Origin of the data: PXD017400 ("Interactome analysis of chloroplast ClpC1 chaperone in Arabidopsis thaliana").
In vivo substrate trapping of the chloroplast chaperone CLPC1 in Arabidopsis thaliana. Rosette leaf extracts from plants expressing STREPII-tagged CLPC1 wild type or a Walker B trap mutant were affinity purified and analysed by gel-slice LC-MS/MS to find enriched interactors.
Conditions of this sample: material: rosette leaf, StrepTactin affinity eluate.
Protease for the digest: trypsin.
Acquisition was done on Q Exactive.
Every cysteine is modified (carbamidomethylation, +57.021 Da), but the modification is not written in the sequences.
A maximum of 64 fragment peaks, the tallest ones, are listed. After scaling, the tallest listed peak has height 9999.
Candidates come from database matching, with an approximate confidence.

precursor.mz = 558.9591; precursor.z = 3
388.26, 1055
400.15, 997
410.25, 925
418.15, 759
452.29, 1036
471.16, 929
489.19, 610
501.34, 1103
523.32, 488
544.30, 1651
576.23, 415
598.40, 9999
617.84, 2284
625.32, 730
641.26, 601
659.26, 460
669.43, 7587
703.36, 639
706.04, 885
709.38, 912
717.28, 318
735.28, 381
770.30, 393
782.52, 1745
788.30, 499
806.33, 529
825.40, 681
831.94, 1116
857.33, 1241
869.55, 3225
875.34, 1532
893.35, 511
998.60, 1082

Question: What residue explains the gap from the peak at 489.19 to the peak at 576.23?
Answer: They sit 87.04 apart, and that matches serine (S) (residue mass 87.03).

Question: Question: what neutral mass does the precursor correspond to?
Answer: The value is 1673.855 Da, the product of (m/z − 1.00728) and 3.

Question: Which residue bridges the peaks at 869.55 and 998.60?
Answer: Observed difference: 129.05. Matching residue: glutamate (E). Residue mass: 129.04.

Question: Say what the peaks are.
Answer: 598.40 y(5) | 669.43 y(6) | 869.55 y(8) | 782.52 y(7) | 875.34 b(10)-H2O | 501.34 y(4) | 998.60 y(9) | 388.26 y(3) | 452.29 int(PLQL) | 418.15 b(5) | 489.19 b(6) | 806.33 b(9) | 893.35 b(10) | 788.30 b(9)-H2O | 659.26 b(8)-H2O | 576.23 b(7)

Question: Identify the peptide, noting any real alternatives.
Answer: SASGDASTESIAPLQLK
Certainty: 0.99
Not ruled out: none in contention

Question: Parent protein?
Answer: Alanine-tRNA ligase, putative (DUF760) (At1g48450, Q9LP80), residues 73 to 89; it is shared, with other genes numbering 3.

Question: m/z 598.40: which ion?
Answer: It is y(5) at m/z 598.40: the last 5 residues (PLQLK), charge 1+.

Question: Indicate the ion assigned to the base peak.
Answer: The ion y(5) gives the peak at m/z 598.40; it corresponds to the last 5 residues (PLQLK), charge 1+.

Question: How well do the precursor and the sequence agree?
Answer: Calculated m/z 558.9563 implies an error of +4.9 ppm.